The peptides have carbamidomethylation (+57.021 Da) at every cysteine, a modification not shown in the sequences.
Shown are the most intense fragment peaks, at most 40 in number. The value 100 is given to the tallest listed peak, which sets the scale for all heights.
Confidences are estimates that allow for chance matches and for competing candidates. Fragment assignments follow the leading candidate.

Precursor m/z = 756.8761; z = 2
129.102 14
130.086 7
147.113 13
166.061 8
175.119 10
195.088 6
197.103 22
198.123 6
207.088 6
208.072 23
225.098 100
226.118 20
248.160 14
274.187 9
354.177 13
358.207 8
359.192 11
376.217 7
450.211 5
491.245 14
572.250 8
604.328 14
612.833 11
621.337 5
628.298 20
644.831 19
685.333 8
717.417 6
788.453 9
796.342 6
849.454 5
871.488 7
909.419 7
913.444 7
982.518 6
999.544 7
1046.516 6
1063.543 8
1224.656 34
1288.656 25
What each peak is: y1-H2O = 129.102 | y1-NH3 = 130.086 | y1 = 147.113 | a2 = 197.103 | int PQ-CO = 198.123 | b2-H2O = 207.088 | b2 = 225.098 | int PQ = 226.118 | y2 = 248.160 | int PQQ = 354.177 | y3-H2O = 358.207 | y3-NH3 = 359.192 | y3 = 376.217 | b4 = 450.211 | y4 = 491.245 | int PQQM[Oxidation]A = 572.250 | y5 = 604.328 | y11-CH4SO++ = 612.833 | y11++ = 644.831 | int PQQM[Oxidation]AL = 685.333 | y6 = 717.417 | y7 = 788.453 | b7 = 796.342 | y8-CH4SO = 871.488 | b8 = 909.419 | y9-CH4SO = 999.544 | y9-NH3 = 1046.516 | y9 = 1063.543 | y11-CH4SO = 1224.656 | y11 = 1288.656
Possible peptides:
- SHPQQM[Oxidation]ALLDQTK, probability 0.99
PTMs: oxidation on M6
Bond coverage: 9 of 12
Measured neutral mass: 1511.738 Da
Order taken from the database: S1-H2, P3-Q4, Q5-M6

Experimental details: Sample source (organism): Homo sapiens. Conditions of this sample: clinical group: histologically normal; time: adult; material: platelets; extract: SDS-PAGE gel protein fractionation; method: gel fractionation, LTQ Orbitrap Elite; fraction: 07. Fragmentation method: HCD.